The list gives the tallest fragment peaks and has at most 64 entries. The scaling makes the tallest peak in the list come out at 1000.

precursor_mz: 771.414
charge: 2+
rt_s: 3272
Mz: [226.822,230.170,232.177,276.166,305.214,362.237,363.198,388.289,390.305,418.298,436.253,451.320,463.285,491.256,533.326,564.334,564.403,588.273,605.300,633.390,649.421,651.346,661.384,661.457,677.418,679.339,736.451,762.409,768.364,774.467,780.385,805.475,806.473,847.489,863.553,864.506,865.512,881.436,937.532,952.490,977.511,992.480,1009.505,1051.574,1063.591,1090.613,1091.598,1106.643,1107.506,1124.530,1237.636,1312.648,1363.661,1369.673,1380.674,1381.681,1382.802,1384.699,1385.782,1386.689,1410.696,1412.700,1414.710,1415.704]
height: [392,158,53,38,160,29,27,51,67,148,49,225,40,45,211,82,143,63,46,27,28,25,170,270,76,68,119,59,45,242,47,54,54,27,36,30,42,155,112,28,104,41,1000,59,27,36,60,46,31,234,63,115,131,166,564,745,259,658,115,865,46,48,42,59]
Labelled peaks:
276.17: y2
363.20: y3
491.26: y4
605.30: y5
768.36: y6
952.49: y8
1009.51: y9
1124.53: y10
418.30: b1
533.33: b2
661.38: b4
774.47: b5
937.53: b6
1051.57: b7
588.27: y5-17
992.48: y9-17
1107.51: y10-17
390.31: a1
633.39: a4
762.41: precursor-18^2+
305.21: intact tag
Sequence: [TMTpro]-LDGALYNQSTR
Estimated probability: 99%
Modified residues: a TMTpro tag on the N-terminus | Matched intensity: 31% | Cleavages seen: 9 of 10 | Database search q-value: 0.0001 | Species: Bdellovibrio bacteriovorus | Observed mass: 1540.813 Da | Order not shown by the fragments: T10-R11
Another precursor seems to contribute: [TMTpro]-GTTLQGDLK[TMTpro], 2+, precursor 770.96. Ions: y1 451.32, b2 463.29, b3 564.33, y2 564.40, b4 677.42, y4 736.45, b5 805.48, y5 864.51

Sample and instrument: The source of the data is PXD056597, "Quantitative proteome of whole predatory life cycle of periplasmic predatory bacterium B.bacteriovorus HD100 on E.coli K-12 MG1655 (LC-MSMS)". The sample derives from Bdellovibrio bacteriovorus HD100. The sample: strain: HD100 and K-12 MG1655; material: cell pellet; genotype: wild type; medium: Ca/HEPES buffer. Proteolysis was carried out with trypsin. Instrument: Orbitrap Fusion Lumos.